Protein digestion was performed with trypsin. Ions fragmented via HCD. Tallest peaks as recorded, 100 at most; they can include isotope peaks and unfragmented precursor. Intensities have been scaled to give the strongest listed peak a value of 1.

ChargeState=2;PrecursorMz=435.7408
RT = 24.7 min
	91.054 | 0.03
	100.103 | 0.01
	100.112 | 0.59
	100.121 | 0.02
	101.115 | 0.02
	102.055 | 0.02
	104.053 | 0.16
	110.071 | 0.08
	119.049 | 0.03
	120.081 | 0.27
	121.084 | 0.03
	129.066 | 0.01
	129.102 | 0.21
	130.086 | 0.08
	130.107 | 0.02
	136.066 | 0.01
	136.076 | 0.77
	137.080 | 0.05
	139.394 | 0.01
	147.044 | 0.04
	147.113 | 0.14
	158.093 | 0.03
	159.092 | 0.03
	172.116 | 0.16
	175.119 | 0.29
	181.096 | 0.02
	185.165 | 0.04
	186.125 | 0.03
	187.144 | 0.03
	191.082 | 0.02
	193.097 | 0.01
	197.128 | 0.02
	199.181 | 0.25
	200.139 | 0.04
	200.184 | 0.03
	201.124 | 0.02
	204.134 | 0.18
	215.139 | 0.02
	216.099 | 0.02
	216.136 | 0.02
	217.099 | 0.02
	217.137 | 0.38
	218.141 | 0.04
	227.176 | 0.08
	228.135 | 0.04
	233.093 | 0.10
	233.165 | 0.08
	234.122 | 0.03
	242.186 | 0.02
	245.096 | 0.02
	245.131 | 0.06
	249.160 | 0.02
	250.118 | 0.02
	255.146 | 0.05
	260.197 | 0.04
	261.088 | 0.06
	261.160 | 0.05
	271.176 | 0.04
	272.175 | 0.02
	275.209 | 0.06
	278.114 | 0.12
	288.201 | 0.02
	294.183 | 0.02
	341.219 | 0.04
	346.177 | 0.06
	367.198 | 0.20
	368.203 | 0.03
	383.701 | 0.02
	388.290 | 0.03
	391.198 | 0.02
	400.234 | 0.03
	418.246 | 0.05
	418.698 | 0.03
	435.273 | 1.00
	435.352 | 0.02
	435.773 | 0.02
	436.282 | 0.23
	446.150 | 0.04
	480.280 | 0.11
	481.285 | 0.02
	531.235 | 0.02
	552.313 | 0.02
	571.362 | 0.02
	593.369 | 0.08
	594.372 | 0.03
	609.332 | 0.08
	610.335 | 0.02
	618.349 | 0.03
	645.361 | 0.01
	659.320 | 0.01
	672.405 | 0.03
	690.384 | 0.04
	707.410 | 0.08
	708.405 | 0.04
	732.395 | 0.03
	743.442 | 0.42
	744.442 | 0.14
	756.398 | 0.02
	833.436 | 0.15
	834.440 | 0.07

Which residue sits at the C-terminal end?
Residue: lysine (K).

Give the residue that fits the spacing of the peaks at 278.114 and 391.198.
Subtraction gives 113.084, which matches the residue mass of leucine or isoleucine (L/I) (113.084).

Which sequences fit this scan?
YNILYGK, firm, 99%

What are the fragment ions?
imm. Y: 136.076
y1-H2O: 129.102
y3: 367.198
y2: 204.134
y1: 147.113
b2: 278.114
y4: 480.280
y5: 593.369
y1-NH3: 130.086
y6: 707.410
b2-NH3: 261.088
imm. Y 13C: 137.080
internal NIL: 341.219
y6-NH3: 690.384
y2-H2O: 186.125
y3 13C: 368.203
y5 13C: 594.372
y4 13C: 481.285
a2: 250.118
y1-H2O 13C: 130.107
b3: 391.198

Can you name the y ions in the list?
y1, y2, y3, y4, y5 and y6.

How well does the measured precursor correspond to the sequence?
From the calculated m/z, 435.7396, an error of +2.7 ppm follows.

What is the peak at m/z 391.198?
You are looking at b3 at m/z 391.198, which corresponds to the first 3 residues (YNI), charge 1+.

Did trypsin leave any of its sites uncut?
The peptide contains none.